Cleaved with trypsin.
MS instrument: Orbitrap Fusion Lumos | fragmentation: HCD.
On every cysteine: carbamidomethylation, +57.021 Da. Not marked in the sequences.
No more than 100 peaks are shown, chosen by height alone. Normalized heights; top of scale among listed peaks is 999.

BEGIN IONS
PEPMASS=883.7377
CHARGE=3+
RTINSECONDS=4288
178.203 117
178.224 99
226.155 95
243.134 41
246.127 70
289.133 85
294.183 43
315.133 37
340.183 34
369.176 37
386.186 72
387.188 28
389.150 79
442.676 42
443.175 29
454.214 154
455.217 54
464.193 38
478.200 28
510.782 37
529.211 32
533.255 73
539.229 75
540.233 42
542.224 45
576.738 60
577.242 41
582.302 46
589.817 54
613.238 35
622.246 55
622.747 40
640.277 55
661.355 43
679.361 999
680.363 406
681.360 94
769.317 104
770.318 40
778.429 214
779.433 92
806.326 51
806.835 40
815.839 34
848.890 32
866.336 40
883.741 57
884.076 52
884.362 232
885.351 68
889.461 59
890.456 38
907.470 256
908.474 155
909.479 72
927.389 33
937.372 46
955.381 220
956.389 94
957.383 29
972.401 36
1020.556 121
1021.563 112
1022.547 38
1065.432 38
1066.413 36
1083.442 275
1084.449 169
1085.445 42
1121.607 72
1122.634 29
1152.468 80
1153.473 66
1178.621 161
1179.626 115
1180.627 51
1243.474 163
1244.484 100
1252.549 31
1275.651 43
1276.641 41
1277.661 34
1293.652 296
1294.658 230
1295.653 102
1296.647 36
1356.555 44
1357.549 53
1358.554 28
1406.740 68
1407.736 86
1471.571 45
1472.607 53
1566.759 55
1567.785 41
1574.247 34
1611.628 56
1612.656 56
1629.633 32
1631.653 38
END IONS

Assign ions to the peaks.
294.18: y2; 454.21: y3; 582.30: y4; 679.36: y5; 340.18: y5 2+; 778.43: y6; 907.47: y7; 1020.56: y8; 510.78: y8 2+; 1121.61: y9; 1178.62: y10; 589.82: y10 2+; 1293.65: y11; 1406.74: y12; 1566.76: y13; 289.13: b2; 539.23: b4; 640.28: b5; 769.32: b6; 442.68: b7 2+; 955.38: b8; 478.20: b8 2+; 1083.44: b9; 542.22: b9 2+; 1243.47: b10; 622.25: b10 2+; 1356.56: b11; 1471.57: b12; 889.46: y7-H2O; 1275.65: y11-H2O; 1252.55: y21-NH3 2+; 866.34: b7-H2O; 937.37: b8-H2O; 1065.43: b9-H2O; 1066.41: b9-NH3; 613.24: b10-H2O 2+; 1611.63: b14-H2O; 806.33: b14-H2O 2+; 927.39: b16-H2O 2+; 883.74: precursor 3+; 226.16: internal PK; 243.13: internal IE; 315.13: internal DAQ; 386.19: internal PKC; 387.19: internal IDGT; 389.15: internal CID; 533.26: internal PKCF; 443.18: b7 2+ isotope; 455.22: y3 isotope; 540.23: b4 isotope; 622.75: b10 2+ isotope; 680.36: y5 isotope; 770.32: b6 isotope; 779.43: y6 isotope; 884.08: precursor 3+ isotope; 908.47: y7 isotope; 909.48: y7 2nd isotope; 956.39: b8 isotope; 1021.56: y8 isotope; 1084.45: b9 isotope; 1085.45: b9 2nd isotope; 1179.63: y10 isotope; 1180.63: y10 2nd isotope; 1244.48: b10 isotope; 1294.66: y11 isotope; 1295.65: y11 2nd isotope; 1296.65: y11 3rd isotope; 1357.55: b11 isotope; 1358.55: b11 2nd isotope; 1407.74: y12 isotope

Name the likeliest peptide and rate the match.
KCSYTEDAQCIDGTIEVPKCFK - confident